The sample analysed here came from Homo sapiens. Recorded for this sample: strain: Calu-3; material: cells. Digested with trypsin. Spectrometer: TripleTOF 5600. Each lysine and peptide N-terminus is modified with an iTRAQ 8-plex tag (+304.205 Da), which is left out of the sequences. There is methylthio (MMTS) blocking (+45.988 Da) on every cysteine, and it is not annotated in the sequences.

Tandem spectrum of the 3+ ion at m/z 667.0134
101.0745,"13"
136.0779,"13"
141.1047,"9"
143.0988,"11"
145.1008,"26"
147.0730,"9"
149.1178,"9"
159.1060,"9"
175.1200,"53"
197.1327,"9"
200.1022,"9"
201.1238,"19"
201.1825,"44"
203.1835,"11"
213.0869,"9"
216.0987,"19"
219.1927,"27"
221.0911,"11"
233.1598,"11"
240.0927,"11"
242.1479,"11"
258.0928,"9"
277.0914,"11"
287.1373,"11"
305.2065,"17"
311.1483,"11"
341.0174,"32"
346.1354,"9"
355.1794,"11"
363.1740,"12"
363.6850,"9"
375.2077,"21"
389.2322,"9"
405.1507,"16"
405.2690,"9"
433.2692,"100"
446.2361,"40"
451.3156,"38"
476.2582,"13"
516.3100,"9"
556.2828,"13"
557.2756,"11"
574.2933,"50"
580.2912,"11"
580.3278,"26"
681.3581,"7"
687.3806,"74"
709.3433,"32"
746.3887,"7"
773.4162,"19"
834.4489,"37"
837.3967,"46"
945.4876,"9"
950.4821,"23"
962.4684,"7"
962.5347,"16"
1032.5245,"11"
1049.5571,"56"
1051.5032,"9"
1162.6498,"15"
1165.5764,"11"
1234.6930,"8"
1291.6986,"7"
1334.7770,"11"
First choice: QM[+15.9949]EQISQFLQAAER (0.99)
Monoisotopic mass: 1998.0147 Da | Precursor error: +1.8 ppm | Cleavages seen: 9 of 13 | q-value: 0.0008 | Order not shown by the fragments: M2-E3, S6-Q7, A11-E13
Marked peaks: 175.12 is y1, 200.10 is int(QA), 201.12 is int(IS), 216.10 is int(SQ), 242.15 is int(QI), 287.14 is y2-NH3, 405.27 is a1, 433.27 is b1, 446.24 is y4, 516.31 is b2-CH4SO, 556.28 is y5-H2O, 557.28 is y5-NH3, 574.29 is y5, 681.36 is a3, 687.38 is y6, 709.34 is b3, 834.45 is y7, 837.40 is b4, 945.49 is y8-NH3, 950.48 is b5, 1032.52 is y9-NH3, 1049.56 is y9, 1165.58 is b7